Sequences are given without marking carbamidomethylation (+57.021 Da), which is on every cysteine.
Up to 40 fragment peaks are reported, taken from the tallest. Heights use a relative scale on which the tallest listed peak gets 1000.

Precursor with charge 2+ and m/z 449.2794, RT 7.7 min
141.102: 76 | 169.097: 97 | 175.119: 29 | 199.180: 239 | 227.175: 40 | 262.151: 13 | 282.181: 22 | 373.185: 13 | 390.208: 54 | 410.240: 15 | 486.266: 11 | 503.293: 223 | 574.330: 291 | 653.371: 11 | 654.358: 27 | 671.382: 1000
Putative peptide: IIPALQSR
ID confidence: 95%
Elemental formula: C40H72N12O11 | Monoisotopic mass: 896.5444 Da | Precursor error: -0.1 ppm | Residues whose order the peaks leave open: none
Assignments:
y1 175.119
y2 262.151
y3 390.208
y4 503.293
y5 574.330
y6 671.382
b2 227.175
y3-NH3 373.185
y4-NH3 486.266
y6-H2O 653.371
y6-NH3 654.358
a2 199.180
PA-CO internal 141.102
PA internal 169.097
IPA internal 282.181
PALQ internal 410.240

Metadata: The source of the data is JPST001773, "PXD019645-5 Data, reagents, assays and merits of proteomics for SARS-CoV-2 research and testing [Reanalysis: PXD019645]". Digestion enzyme: trypsin. Mass spectrometer used: Orbitrap Fusion Lumos.